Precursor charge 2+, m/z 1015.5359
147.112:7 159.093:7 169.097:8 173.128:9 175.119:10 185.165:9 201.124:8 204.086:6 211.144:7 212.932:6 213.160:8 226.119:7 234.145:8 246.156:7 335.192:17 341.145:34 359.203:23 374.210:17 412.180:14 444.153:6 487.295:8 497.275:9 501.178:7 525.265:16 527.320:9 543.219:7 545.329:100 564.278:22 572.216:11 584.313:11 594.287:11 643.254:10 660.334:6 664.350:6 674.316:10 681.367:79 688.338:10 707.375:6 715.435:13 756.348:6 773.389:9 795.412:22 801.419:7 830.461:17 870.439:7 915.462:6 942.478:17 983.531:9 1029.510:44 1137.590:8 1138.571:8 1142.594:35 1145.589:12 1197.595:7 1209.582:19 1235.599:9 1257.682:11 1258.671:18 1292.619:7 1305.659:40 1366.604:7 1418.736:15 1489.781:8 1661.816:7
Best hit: LVEGM[Oxidation]QVLEWNGIPLTSK - 90%
Formula: C91H148N22O28S
Calculated mass: 2029.0554 Da
Error: +0.9 ppm
Source protein: Protein piccolo (PCLO, F7GR19)
Protein's organism: Callithrix jacchus
Residues the ladder does not order: L1-V2, E3-Q6, L8-N11, G12-I13, P14-L15
Matched peaks:
147.112 y1
159.093 imm W
185.165 a2
213.160 b2
234.145 y2
335.192 y3
527.320 y5-H2O
545.329 y5
674.316 b6
715.435 y7
773.389 b7
983.531 parent-CH4SO^2
1137.590 b10-CH4SO
1257.682 y11

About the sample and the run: Organisms in this study: Callithrix jacchus and Mus musculus. Recorded for this sample: health: normal; time: adult; extract: postsynaptic density fraction. Proteolytic enzyme: trypsin. MS2 spectra: HCD, acquired on Q Exactive HF-X.